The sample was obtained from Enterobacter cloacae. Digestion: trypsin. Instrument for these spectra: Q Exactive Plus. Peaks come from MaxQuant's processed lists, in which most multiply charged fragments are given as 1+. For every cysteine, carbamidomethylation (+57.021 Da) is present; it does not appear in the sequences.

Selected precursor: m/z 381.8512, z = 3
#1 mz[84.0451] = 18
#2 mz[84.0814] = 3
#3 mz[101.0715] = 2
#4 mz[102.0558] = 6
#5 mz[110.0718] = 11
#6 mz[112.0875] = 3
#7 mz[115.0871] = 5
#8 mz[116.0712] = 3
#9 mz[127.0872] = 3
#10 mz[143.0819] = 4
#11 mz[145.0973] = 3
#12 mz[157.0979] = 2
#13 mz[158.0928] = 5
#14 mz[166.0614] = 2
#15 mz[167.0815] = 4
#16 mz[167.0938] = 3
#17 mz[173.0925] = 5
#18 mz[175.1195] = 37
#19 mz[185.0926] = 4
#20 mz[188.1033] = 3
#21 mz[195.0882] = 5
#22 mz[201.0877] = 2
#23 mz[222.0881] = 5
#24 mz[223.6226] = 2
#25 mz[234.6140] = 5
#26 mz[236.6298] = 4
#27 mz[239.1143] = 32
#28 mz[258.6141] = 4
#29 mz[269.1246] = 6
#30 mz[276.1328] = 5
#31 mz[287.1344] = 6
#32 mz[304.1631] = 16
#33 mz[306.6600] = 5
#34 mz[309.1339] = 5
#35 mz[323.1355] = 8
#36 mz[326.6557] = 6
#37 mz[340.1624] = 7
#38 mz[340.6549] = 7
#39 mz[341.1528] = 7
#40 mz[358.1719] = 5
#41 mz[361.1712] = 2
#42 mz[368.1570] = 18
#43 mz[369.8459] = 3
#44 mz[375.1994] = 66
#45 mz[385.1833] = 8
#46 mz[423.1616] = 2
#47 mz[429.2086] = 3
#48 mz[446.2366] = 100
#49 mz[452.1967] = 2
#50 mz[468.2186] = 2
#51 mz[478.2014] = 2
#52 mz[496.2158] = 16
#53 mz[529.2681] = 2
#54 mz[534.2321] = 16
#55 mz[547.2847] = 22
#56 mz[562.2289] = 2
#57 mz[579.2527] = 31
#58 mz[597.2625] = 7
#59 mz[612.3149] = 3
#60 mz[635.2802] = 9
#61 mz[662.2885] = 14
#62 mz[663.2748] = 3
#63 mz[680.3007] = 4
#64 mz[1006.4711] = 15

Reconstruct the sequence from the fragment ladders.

At charge 3+, a precursor m/z of 381.8512 gives a neutral mass of 1142.532 Da.

Start at 19.018 (water plus a proton) and follow the y series from the C-terminus:
y1 175.1195: +156.1017 = R
y2 304.1631: +129.0436 = E
y3 375.1994: +71.0363 = A
y4 446.2366: +71.0372 = A
y5 547.2847: +101.0481 = T
Step from the last y ion to MH+: 596.25 = an unassigned stretch

The b ions, taken from the N-terminus, build up from a proton (1.007):
b2 239.1143: +238.1070 = a gap that fits H + T (order open)
b3 368.1570: +129.0427 = E
b4 496.2158: +128.0588 = Q
b5 597.2625: +101.0467 = T

That gives [gap 238.1070]EQTTAAER; these steps do not settle the rest.

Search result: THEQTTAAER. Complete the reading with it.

Gap 238.1070 -> TH (238.107)
The whole peptide comes to 1142.532 Da, against 1142.532 measured.

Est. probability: 0.99
Explained peaks:
84.0451	imm E-H2O
101.0715	imm Q
102.0558	imm E
110.0718	imm H
112.0875	imm R-NH3
115.0871	int. AA-CO
143.0819	int. AA
145.0973	int. TA-CO
158.0928	y1-NH3
173.0925	int. TA
175.1195	y1
188.1033	y3 2+
201.0877	int. AE
223.6226	y4 2+
239.1143	b2
287.1344	y2-NH3
304.1631	y2
340.1624	a3
340.6549	b6-H2O 2+
358.1719	y3-NH3
368.1570	b3
375.1994	y3
429.2086	y4-NH3
446.2366	y4
468.2186	a4
478.2014	b4-H2O
496.2158	b4
547.2847	y5
579.2527	b5-H2O
597.2625	b5
680.3007	b6-H2O